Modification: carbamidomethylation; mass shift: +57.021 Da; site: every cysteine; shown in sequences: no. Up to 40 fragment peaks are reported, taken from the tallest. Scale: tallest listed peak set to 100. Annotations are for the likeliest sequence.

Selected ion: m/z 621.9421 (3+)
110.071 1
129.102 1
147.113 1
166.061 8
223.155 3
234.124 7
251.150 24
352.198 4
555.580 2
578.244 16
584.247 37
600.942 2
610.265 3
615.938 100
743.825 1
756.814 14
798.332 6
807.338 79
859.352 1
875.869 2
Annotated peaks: y1 147.113, y12 2+ 756.814, y13 2+ 807.338, y14 2+ 875.869, y14 3+ 584.247, b2 251.150, b3 352.198, b12 2+ 743.825, b14 2+ 859.352, y1-H2O 129.102, y13-H2O 2+ 798.332, a2 223.155, parent-H2O 3+ 615.938, immonium H 110.071
Suggested sequence: IHTGERPYECNECAK
Probability: 90%
Mods: only the fixed ones
Calculated monoisotopic mass: 1862.8040 Da
Explained intensity: 88%
Observed mass: 1862.804 Da
Residues the ladder does not order: G4-E12, C13-A14

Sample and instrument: The sample: run type: standard. Precursor fragmentation: HCD. Material: synthetic peptides.